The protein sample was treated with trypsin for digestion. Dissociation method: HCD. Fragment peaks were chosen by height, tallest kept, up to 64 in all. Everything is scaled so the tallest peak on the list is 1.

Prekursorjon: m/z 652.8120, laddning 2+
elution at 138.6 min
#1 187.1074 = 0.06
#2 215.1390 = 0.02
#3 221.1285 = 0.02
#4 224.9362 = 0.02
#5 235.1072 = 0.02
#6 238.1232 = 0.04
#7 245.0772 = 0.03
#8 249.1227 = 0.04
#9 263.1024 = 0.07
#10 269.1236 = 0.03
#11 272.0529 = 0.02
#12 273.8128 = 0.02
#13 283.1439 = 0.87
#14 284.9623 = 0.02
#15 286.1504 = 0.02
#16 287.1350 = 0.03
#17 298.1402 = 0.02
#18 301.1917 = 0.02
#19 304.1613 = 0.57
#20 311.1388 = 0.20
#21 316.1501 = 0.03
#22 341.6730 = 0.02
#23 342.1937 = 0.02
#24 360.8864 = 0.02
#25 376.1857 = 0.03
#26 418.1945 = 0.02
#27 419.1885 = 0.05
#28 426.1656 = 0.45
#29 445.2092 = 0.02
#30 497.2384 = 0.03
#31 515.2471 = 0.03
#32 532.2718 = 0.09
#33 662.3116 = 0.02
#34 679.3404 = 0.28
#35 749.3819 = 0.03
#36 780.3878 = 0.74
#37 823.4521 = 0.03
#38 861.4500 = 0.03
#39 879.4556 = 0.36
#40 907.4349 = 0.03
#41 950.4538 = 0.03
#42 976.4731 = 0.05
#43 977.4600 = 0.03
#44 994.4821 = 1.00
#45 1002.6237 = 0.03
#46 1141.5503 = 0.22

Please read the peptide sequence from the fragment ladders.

The precursor appears at m/z 652.8120 with charge 2+; its neutral mass is 1303.609 Da.

Here is the y series, read from the C-terminus and starting from water plus a proton (19.018):
y2 304.1613: +285.1435 = maybe E + R, or V + W; order not shown
y3 419.1885: +115.0272 = D
y4 532.2718: +113.0833 = L/I
y5 679.3404: +147.0686 = F
y6 780.3878: +101.0474 = T
y7 879.4556: +99.0678 = V
y8 994.4821: +115.0265 = D
y9 1141.5503: +147.0682 = F
Last y -> MH+ (whole peptide): 163.07 = Y

From a start of one proton (1.007), the b ions read from the N-terminal end:
b2 311.1388: +310.1315 = maybe F + Y; order not shown
b3 426.1656: +115.0268 = D

From these steps alone: YFDVTFLD<285.1435>. Mass does not tell L from I, so L stands for either.

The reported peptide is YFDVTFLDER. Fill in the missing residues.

Gap 285.1435 -> ER (285.144)
Total: 1303.608 Da calculated, 1303.609 Da from the precursor.

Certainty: 0.99
Annotated peaks: {"304.1613": "y2", "419.1885": "y3", "532.2718": "y4", "679.3404": "y5", "780.3878": "y6", "879.4556": "y7", "994.4821": "y8", "1141.5503": "y9", "311.1388": "b2", "426.1656": "b3", "286.1504": "y2-H2O", "287.1350": "y2-NH3", "515.2471": "y4-NH3", "662.3116": "y5-NH3", "861.4500": "y7-H2O", "976.4731": "y8-H2O", "977.4600": "y8-NH3", "283.1439": "a2", "221.1285": "TF-CO internal", "235.1072": "FD-CO internal", "245.0772": "DE internal", "249.1227": "TF internal", "263.1024": "FD internal", "298.1402": "DVT-H2O internal", "316.1501": "DVT internal", "376.1857": "FLD internal"}